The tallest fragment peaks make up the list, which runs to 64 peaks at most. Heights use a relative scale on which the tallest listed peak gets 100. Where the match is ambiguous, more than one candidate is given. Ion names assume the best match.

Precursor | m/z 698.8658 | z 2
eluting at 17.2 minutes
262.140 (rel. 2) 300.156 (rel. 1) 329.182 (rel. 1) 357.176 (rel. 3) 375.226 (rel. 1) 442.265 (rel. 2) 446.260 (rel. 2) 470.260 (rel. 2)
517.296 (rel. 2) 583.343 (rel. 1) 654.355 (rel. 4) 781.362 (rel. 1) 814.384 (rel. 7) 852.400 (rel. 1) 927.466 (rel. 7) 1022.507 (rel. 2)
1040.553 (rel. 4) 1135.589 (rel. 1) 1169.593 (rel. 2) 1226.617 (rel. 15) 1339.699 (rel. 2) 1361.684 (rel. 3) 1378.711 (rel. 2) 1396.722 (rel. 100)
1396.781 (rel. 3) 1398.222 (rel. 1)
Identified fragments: 262.14 (y2 +DK), 375.23 (y3 +I), 446.26 (y4 +A), 517.30 (y5 +A), 654.36 (y6 +H), 814.38 (y7 +C[+57.0215]), 927.47 (y8 +L), 1040.55 (y9 +I), 1169.59 (y10 +E), 1226.62 (y11 +G), 1339.70 (y12 +I), 357.18 (b4), 470.26 (b5 +I), 583.34 (b6 +L), 1022.51 (b10), 1135.59 (b11 +I), 329.18 (a4), 442.27 (a5), 1396.72 (precursor), 300.16 (internal IGE)
Peptide call: GIGEILC[+57.0215]HAAIDK (99%)
Chemical formula: C60H101N17O19S
Mass error: -0.7 ppm
Matched intensity: 93%
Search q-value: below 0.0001
Order not fixed by the main ion series: D12-K13

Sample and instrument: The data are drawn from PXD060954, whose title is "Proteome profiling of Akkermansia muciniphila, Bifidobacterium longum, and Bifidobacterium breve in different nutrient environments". Source species: Akkermansia muciniphila ATCC BAA-835. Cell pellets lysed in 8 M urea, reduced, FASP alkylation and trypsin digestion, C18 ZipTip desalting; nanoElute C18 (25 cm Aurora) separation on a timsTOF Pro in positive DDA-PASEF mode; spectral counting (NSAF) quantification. The protease used was trypsin. Mass spectrometer: timsTOF Pro.